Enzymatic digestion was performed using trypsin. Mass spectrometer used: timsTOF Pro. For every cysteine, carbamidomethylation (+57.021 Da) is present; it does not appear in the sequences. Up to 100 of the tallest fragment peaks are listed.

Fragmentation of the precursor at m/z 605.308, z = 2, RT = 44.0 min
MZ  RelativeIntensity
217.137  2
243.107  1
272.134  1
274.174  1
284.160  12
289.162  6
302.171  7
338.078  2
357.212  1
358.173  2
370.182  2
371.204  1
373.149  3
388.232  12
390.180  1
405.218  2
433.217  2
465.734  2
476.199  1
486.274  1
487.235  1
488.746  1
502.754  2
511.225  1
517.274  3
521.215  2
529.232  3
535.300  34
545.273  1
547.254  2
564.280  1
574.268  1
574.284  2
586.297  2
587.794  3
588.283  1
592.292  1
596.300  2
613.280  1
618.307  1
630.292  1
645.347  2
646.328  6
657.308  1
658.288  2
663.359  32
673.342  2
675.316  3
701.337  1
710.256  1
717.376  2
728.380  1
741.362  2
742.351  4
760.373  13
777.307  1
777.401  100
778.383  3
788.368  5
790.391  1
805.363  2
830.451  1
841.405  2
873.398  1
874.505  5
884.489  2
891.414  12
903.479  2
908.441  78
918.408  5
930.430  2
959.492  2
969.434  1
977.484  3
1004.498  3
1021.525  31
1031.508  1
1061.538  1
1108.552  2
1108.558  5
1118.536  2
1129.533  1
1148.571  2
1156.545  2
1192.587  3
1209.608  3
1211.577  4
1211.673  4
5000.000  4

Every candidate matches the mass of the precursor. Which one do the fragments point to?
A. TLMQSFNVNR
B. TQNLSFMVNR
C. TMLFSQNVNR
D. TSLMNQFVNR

D fits best. Compare the matched b and y ions: 3 for A, 3 for B, 4 for C and 12 for D.

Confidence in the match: 99%
Explained peaks: 777.40 y6, 908.44 y7, 535.30 y4, 663.36 y5, 1021.53 y8, 760.37 y6-NH3, 891.41 y7-NH3, 388.23 y3, 284.16 b3-H2O, 302.17 b3, 289.16 y2, 646.33 y5-NH3, 1108.56 y9, 1004.50 y8-NH3, 675.32 b6, 1209.61 p, 547.25 b5, 502.75 y8-NH3^2, 658.29 b6-NH3, 521.22 internal MNQF, 433.22 b4, 596.30 p-H2O^2, 805.36 b7-NH3, 405.22 a4, 243.11 internal NQ, 657.31 b6-H2O, 274.17 a3, 371.20 y3-NH3, 390.18 internal NQF, 272.13 y2-NH3, 487.24 internal LMNQ